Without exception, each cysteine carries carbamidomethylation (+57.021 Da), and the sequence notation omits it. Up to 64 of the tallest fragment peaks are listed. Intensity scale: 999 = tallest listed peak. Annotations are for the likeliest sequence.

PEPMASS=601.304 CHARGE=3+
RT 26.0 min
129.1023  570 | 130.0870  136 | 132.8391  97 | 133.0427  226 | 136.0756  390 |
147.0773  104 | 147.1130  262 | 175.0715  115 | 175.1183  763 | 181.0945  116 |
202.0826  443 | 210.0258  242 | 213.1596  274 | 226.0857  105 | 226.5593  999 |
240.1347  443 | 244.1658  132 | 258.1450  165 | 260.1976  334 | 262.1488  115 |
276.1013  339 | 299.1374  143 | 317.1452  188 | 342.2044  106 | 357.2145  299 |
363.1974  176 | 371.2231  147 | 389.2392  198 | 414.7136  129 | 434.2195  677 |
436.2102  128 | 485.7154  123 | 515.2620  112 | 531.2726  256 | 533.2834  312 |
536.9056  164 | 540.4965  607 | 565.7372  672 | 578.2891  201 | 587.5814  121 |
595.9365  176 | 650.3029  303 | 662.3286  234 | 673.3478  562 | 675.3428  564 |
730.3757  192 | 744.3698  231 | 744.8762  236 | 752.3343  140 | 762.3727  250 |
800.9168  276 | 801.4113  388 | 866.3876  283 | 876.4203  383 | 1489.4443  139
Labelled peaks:
- y1 +R, 175.12
- y3 +ST, 363.20
- y5 +SQ, 578.29
- y6 +P, 675.34
- y7 +S, 762.37
- y8 +N, 876.42
- y13^2, 744.37
- y14^2 +L, 800.92
- b2 +SN, 202.08
- b6, 730.38
- int NSP, 299.14
- int QST, 317.15
- immonium C(cam), 133.04
- y13^2 13C, 744.88
- y14^2 13C, 801.41
Proposed peptide: SNLCRVPVNSPSQSTR [almost certain, 99%]
Molecular formula: C72H124N26O26S | Calculated monoisotopic mass: 1800.8901 Da | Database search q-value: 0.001 | Observed mass: 1800.890 Da

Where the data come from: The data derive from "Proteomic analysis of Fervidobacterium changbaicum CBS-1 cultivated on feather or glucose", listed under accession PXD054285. Source species: Fervidobacterium changbaicum. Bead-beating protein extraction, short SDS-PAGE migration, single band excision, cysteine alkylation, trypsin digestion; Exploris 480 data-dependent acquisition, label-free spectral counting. Sample details: strain: CBS-1; genome: CP026721. Proteins were subjected to digestion with trypsin. The instrument was Orbitrap Exploris 480.